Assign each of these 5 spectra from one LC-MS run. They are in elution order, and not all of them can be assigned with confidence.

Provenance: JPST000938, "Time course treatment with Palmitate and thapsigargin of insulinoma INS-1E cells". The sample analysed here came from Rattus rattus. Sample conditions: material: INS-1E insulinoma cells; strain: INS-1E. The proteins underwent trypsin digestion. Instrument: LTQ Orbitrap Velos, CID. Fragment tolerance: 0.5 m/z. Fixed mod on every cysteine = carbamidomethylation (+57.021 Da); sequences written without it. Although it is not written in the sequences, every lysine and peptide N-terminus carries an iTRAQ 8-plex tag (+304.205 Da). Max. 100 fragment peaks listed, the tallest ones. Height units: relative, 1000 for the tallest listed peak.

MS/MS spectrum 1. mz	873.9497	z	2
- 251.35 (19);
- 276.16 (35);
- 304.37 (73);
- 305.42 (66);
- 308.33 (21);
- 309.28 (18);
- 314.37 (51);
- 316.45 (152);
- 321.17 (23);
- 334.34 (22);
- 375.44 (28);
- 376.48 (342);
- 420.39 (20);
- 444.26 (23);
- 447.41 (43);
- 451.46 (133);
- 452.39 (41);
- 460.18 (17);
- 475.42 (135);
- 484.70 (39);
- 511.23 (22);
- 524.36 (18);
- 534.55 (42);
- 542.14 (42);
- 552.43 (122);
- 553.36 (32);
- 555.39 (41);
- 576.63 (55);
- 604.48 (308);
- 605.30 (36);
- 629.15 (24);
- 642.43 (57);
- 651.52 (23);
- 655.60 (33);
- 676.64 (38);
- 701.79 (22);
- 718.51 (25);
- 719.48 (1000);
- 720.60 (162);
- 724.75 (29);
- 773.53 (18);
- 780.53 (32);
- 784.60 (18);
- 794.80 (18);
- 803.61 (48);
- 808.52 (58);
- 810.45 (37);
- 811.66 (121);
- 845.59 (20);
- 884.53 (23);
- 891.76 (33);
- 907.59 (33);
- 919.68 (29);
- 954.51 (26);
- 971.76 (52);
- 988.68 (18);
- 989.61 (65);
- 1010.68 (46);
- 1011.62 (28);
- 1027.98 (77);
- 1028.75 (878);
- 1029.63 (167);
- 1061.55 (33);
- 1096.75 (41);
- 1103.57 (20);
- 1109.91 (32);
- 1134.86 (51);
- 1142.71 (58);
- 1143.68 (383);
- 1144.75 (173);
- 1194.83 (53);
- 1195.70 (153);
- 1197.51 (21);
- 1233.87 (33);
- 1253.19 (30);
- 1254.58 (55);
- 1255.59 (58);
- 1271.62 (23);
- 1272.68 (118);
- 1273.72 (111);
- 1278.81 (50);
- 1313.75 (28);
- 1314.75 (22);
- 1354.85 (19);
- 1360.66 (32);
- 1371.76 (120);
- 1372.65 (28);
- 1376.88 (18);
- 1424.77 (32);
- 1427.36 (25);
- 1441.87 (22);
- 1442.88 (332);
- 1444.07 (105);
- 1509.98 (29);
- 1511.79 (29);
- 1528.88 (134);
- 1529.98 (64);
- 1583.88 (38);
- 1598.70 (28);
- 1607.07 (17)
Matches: {"AVEN[Deamidated]GCCVTK": "almost certain, 98%"}
Calculated monoisotopic mass: 1745.8902 Da | Bonds covered: 9 of 9 | Source protein: DNA (cytosine-5)-methyltransferase 3A (Dnmt3a, Q1LZ53)
Fragment matches:
m/z 376.48: b1
m/z 447.41: a2
m/z 451.46: y1
m/z 452.39: y1 M+1
m/z 475.42: b2
m/z 534.55: y2-H2O
m/z 552.43: y2
m/z 553.36: y2 M+1
m/z 576.63: a3
m/z 604.48: b3
m/z 605.30: b3 M+1
m/z 651.52: y3
m/z 719.48: b4
m/z 720.60: b4 M+1
m/z 811.66: y4
m/z 954.51: y5-NH3
m/z 971.76: y5
m/z 1010.68: y6-H2O
m/z 1028.75: y6
m/z 1029.63: y6 M+1
m/z 1143.68: y7
m/z 1144.75: y7 M+1
m/z 1195.70: b8
m/z 1255.59: y8-NH3
m/z 1272.68: y8
m/z 1273.72: y8 M+1
m/z 1371.76: y9
m/z 1372.65: y9 M+1

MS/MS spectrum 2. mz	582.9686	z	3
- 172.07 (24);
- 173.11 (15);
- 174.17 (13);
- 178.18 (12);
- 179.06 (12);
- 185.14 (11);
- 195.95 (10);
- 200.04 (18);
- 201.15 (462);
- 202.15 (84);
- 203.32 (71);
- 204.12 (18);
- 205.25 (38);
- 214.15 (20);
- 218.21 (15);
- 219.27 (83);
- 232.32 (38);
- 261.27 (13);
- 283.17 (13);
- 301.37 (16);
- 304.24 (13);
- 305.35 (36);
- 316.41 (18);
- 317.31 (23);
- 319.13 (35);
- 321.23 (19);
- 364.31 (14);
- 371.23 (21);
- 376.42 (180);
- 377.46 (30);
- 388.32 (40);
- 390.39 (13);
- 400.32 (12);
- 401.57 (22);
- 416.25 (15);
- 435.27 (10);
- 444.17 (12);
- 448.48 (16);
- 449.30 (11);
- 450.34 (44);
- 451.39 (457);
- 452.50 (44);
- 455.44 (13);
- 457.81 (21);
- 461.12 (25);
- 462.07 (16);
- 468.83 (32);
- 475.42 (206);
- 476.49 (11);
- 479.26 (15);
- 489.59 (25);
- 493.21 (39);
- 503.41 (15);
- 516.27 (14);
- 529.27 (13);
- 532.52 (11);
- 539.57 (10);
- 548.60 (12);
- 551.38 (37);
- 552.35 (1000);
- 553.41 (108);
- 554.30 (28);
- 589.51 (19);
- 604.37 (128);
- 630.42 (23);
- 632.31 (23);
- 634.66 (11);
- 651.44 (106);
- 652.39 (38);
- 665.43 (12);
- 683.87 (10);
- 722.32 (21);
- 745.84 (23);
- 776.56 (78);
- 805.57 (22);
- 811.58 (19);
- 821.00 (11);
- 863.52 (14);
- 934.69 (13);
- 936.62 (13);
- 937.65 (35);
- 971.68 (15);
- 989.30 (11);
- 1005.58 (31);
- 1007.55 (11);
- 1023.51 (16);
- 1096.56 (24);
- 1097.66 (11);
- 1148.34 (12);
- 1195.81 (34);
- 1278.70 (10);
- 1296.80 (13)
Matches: {"AVEN[Deamidated]GCCVTK": "highly likely, 95%"}
Calculated monoisotopic mass: 1745.8902 Da | Bonds covered: 8 of 9 | Source protein: DNA (cytosine-5)-methyltransferase 3A (Dnmt3a, Q1LZ53)
Fragment matches:
m/z 376.42: b1
m/z 377.46: b1 M+1
m/z 451.39: y1
m/z 452.50: y1 M+1
m/z 468.83: b6^2
m/z 475.42: b2
m/z 476.49: b2 M+1
m/z 552.35: y2
m/z 553.41: y2 M+1
m/z 604.37: b3
m/z 651.44: y3
m/z 652.39: y3 M+1
m/z 776.56: b5
m/z 1096.56: b7
m/z 1097.66: b7 M+1
m/z 1195.81: b8

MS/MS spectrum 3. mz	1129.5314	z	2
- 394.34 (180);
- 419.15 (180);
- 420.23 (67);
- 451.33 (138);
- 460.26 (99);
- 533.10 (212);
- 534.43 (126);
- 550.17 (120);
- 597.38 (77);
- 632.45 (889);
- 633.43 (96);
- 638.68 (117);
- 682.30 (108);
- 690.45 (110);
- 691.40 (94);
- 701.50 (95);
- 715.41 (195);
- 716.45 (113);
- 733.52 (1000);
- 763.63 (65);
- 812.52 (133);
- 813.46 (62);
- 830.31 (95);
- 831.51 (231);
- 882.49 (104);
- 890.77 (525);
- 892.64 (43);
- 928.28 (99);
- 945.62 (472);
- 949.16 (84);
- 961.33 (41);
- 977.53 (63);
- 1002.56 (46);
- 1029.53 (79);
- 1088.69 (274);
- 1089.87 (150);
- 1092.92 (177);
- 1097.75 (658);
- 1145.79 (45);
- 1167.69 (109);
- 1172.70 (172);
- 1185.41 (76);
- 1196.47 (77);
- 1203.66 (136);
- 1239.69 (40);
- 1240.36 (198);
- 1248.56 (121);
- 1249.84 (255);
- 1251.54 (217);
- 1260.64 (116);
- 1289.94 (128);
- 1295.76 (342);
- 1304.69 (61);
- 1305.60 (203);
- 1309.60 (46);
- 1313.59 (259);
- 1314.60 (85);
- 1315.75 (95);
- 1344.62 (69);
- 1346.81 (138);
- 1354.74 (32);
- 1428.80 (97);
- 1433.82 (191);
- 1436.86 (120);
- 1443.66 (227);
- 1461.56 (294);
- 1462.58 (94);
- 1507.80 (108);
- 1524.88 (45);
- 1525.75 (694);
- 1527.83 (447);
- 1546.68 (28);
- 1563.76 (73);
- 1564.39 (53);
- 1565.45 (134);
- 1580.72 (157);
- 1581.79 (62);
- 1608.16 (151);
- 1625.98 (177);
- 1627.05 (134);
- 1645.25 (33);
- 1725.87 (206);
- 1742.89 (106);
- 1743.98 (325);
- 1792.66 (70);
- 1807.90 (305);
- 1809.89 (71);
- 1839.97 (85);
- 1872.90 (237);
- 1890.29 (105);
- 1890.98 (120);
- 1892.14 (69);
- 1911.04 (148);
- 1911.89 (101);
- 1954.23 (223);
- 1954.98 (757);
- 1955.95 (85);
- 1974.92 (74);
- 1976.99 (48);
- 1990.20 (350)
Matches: {"NNVTPDMM[Dioxidation]EEM[Oxidation]YK": "about even, 55%", "NNVTPDM[Dioxidation]MEEM[Oxidation]YK": "less likely, 35%"}
Fragment matches for the first candidate:
m/z 451.33: y1
m/z 597.38: y2-NH3
m/z 632.45: b3
m/z 633.43: b3 M+1
m/z 733.52: b4
m/z 763.63: y9^2
m/z 812.52: b5-H2O
m/z 945.62: b6
m/z 1002.56: y5-NH3
m/z 1239.69: b8
m/z 1313.59: y7
m/z 1314.60: y7 M+1
m/z 1428.80: y8
m/z 1525.75: y9
m/z 1725.87: y11
m/z 1807.90: b12
m/z 1839.97: y12

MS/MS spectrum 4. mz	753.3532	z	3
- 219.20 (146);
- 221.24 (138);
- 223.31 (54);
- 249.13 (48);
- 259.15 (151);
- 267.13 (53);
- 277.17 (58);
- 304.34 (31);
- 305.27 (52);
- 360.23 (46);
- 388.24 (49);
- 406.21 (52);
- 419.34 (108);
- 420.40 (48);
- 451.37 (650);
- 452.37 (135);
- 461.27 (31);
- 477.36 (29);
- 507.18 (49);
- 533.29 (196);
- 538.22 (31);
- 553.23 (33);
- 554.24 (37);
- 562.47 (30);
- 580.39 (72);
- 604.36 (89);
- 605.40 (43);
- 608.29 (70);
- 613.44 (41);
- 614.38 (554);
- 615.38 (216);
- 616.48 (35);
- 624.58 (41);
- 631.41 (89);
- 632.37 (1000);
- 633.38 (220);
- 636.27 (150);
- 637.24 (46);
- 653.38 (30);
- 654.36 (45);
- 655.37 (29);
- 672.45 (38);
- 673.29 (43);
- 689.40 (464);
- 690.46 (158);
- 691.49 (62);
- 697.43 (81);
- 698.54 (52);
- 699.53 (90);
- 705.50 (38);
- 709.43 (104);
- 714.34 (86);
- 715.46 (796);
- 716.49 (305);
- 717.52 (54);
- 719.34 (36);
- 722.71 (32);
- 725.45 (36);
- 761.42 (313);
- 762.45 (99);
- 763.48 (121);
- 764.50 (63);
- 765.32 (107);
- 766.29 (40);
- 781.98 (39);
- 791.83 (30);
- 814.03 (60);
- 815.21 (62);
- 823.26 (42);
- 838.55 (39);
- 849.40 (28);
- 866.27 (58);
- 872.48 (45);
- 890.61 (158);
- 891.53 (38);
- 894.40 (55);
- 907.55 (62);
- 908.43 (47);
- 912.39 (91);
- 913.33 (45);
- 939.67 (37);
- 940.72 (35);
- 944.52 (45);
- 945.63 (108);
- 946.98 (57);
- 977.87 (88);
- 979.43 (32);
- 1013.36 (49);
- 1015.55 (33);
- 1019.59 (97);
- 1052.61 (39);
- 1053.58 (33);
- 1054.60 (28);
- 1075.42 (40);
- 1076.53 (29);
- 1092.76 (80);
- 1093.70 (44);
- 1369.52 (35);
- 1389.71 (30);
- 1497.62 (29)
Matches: {"NNVTPDMM[Dioxidation]EEM[Oxidation]YK": "more likely than not, 70%", "NNVTPDM[Dioxidation]MEEM[Oxidation]YK": "less likely, 20%"}
Fragment matches for the first candidate:
m/z 419.34: b1
m/z 451.37: y1
m/z 452.37: y1 M+1
m/z 533.29: b2
m/z 604.36: a3
m/z 614.38: y2
m/z 632.37: b3
m/z 633.38: b3 M+1
m/z 761.42: y3
m/z 762.45: y3 M+1
m/z 763.48: y9^2
m/z 872.48: y4-H2O
m/z 890.61: y4
m/z 891.53: y4 M+1
m/z 945.63: b6
m/z 1019.59: y5
m/z 1497.62: b10

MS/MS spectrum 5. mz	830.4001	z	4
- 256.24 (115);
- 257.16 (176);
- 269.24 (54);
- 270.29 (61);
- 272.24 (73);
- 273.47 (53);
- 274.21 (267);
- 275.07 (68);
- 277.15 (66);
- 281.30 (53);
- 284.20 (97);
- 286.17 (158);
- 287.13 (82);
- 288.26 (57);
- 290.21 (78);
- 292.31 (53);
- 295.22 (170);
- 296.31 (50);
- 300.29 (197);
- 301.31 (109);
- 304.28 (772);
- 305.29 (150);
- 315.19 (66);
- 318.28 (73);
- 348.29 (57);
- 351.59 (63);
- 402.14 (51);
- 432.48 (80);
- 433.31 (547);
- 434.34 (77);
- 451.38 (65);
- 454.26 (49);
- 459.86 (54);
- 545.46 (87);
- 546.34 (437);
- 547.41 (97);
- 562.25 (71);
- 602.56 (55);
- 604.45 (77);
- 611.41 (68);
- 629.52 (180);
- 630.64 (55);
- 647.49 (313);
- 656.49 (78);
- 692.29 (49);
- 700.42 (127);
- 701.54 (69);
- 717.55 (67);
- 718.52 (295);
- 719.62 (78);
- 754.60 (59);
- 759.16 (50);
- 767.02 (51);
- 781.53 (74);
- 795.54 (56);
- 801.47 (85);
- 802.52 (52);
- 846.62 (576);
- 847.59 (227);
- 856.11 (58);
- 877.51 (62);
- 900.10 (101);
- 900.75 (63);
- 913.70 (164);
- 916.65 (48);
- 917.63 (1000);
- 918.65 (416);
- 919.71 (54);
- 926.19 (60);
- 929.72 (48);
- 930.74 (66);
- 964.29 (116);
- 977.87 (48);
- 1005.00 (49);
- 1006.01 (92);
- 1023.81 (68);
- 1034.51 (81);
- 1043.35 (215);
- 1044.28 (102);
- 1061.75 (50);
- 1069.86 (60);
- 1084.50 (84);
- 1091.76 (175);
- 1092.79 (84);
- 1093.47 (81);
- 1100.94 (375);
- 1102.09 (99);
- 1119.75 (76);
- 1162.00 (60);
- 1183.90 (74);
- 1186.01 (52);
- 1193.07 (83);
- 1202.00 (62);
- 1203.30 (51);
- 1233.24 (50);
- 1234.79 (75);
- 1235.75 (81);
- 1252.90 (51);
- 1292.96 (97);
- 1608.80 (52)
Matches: {"QITAQAW[Oxidation]DGTTDYQVEETSREREER": "highly likely, 85%"}
Calculated monoisotopic mass: 3317.5703 Da | Bonds covered: 11 of 24 | Source protein: 17S U2 SnRNP complex component HTATSF1 (Htatsf1, A6KSQ2)
Fragment matches:
m/z 295.22: y4^2
m/z 304.28: y2
m/z 433.31: y3 or b1
m/z 546.34: b2
m/z 547.41: b2 M+1
m/z 629.52: b3-H2O
m/z 630.64: b3-H2O M+1
m/z 647.49: b3
m/z 700.42: y5-H2O or b4-H2O
m/z 718.52: b4 or y5
m/z 801.47: y19^3
m/z 846.62: b5
m/z 847.59: b5 M+1
m/z 856.11: y13^2
m/z 877.51: b13-H2O^2
m/z 913.70: y14^2
m/z 917.63: b6
m/z 918.65: b6 M+1
m/z 964.29: y15^2
m/z 1043.35: y17^2
m/z 1091.76: y18-H2O^2 or a7
m/z 1100.94: y18^2
m/z 1119.75: b7
m/z 1234.79: b8
m/z 1608.80: b12